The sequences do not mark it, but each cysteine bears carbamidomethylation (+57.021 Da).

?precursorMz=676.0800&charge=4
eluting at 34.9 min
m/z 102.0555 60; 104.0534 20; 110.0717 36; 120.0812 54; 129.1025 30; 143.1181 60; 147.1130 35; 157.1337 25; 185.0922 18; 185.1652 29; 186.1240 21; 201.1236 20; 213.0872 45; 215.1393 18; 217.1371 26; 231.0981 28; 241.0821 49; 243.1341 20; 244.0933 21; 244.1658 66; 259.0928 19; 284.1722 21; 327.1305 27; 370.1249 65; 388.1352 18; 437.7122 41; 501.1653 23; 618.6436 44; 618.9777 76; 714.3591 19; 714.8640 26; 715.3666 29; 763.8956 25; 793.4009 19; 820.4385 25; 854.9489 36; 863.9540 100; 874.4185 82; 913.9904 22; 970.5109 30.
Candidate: [Carbamyl]-ISDGFDGIPDNVDAALALPAHSYSGR, 60%
Interpreted peaks:
* 110.0717 = imm. H
* 120.0812 = imm. F
* 129.1025 = a1
* 327.1305 = internal PDN
* 437.7122 = y8 2+
* 618.6436 = y18 3+
* 618.9777 = y18 3+ M+1
* 714.8640 = y14 2+
* 715.3666 = y14 2+ M+1
* 874.4185 = y8

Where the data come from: The sample was taken from Homo sapiens. Recorded for this sample: material: blood plasma. The fragments were produced by HCD.